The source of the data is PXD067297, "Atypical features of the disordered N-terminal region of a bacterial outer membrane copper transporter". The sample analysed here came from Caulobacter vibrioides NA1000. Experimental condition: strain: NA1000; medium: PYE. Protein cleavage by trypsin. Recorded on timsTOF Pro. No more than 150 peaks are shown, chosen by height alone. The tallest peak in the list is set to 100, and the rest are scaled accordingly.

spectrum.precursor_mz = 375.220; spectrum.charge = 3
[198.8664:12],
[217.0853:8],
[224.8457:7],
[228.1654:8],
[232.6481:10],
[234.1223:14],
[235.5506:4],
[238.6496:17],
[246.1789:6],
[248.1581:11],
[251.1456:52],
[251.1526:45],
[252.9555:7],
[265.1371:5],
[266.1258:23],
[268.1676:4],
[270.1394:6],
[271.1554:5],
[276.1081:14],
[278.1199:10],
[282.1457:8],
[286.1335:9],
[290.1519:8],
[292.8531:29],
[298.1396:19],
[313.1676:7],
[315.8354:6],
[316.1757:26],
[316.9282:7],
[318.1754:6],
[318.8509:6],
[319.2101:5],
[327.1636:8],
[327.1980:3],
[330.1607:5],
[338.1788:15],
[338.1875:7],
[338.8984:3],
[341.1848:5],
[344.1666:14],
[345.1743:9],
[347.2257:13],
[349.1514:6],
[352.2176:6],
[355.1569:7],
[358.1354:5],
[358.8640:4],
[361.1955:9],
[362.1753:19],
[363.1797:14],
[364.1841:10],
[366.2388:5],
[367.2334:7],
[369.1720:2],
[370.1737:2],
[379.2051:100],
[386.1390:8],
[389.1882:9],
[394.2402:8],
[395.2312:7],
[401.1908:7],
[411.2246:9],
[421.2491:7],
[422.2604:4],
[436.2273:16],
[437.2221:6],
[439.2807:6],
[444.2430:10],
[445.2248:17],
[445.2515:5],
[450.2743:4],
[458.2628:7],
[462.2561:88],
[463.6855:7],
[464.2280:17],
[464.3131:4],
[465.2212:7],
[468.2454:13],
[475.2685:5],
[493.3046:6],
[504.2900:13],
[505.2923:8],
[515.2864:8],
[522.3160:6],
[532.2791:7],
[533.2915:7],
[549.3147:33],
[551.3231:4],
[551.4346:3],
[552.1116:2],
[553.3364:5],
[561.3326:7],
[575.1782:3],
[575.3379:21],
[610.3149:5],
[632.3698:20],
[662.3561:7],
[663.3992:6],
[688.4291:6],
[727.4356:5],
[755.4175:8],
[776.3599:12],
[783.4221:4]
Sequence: IHQLGLDTVK - near certain, 99%
Modifications: none | Elemental formula: C50H86N14O15 | Explained intensity: 36% | Bond coverage: 7 of 9 | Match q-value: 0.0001 | Protein match: Conserved hypothetical cytosolic protein (CCNA_01139, A0A0H3C6K4) | Organism: Caulobacter vibrioides | Termini: one end was not made by the enzyme
Annotated peaks:
y2 246.1789
b2 251.1526
y3 347.2257
b3-H2O 361.1955
b3-NH3 362.1753
b3 379.2051
internal HQLG 436.2273
y4-H2O 444.2430
y4-NH3 445.2248
y4 462.2561
b4-NH3 475.2685
b5-NH3 532.2791
b5 549.3147
y5 575.3379
y6 632.3698
y7-H2O 727.4356